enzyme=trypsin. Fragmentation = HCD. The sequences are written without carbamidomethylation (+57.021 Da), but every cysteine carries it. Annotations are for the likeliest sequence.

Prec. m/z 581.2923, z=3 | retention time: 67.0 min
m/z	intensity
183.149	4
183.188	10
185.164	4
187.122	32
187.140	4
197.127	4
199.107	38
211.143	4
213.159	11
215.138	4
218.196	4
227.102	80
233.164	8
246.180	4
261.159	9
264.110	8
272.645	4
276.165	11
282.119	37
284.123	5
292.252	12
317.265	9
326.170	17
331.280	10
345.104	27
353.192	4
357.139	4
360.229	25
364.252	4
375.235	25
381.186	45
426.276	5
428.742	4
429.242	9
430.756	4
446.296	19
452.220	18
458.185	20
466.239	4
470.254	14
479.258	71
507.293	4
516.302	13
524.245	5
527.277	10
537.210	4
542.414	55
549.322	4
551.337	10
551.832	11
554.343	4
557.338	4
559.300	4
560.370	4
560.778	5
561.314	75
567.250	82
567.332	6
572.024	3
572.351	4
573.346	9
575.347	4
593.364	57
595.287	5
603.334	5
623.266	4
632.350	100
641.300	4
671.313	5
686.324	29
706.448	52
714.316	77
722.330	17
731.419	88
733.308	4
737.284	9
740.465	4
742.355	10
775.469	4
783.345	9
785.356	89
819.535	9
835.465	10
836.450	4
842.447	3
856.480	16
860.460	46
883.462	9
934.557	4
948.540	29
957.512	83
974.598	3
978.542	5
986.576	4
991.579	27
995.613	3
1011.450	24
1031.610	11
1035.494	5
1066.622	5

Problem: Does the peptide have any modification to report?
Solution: Yes, the peptide carries carbamylation on the N-terminus.

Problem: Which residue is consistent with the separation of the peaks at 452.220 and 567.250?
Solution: The gap amounts to 115.030; the matching residue is aspartate (D) at residue mass 115.027.

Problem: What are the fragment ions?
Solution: 632.350: y5, 785.356: b7, 731.419: y6, 957.512: y8, 567.250: b5, 227.102: int PE, 714.316: b6, 561.314: y4, 479.258: y8²⁺, 860.460: y7, 381.186: b3, 199.107: int PE-CO, 282.119: b2, 686.324: a6, 375.235: y3, 1011.450: b9, 452.220: b4, 326.170: int PEV, 470.254: y8-H2O²⁺, 276.165: y2, 264.110: b2-H2O, 353.192: a3, 272.645: y4-NH3²⁺, 842.447: y7-H2O

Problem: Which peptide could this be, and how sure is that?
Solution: (+43.01)-THVADFAPEVAWVTR
Certainty: very high, 99%
Could also be: -

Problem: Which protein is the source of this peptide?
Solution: Bifunctional glutamate/proline--tRNA ligase (EPRS1, P07814), residues 1092 to 1106.

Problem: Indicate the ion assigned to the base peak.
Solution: For m/z 632.350, the assignment is y5: the last 5 residues (AWVTR), charge 1+.